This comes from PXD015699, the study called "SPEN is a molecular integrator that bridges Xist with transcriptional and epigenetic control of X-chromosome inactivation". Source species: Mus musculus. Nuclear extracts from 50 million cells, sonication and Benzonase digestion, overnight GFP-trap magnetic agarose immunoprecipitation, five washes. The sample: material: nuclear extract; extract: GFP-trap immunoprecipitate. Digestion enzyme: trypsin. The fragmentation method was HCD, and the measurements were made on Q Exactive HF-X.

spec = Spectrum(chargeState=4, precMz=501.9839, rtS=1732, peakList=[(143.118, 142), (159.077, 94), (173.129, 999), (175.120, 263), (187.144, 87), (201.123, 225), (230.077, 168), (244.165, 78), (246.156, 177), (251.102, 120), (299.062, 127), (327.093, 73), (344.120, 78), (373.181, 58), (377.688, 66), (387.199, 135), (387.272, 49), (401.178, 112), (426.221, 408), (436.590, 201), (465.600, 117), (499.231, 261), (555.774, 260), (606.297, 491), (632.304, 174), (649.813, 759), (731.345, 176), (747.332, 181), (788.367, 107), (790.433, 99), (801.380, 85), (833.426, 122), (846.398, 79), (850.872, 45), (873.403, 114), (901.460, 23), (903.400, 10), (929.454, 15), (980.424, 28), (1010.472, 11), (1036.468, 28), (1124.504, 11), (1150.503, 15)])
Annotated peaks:
y1	175.120
y3	426.221
y6++	377.688
y8++	499.231
y9++	555.774
y10++	606.297
y11++	649.813
y12++	731.345
y13++	788.367
b2	201.123
y8-NH3	980.424
a2	173.129
internal DN	230.077
internal YS	251.102
internal DNN	344.120
Peptide candidates: {"SLDNNYSTLNERGDHNR": "very strong"}
Modifications: none | Calculated monoisotopic mass: 2003.9045 Da | Precursor mass error: +1.0 ppm | Share of listed intensity explained: 64% | Cleavages seen: 10 of 16 | Species: Mus musculus | Order not fixed by the main ion series: S1-L2, D3-N4, N10-E11, R12-D14, H15-N16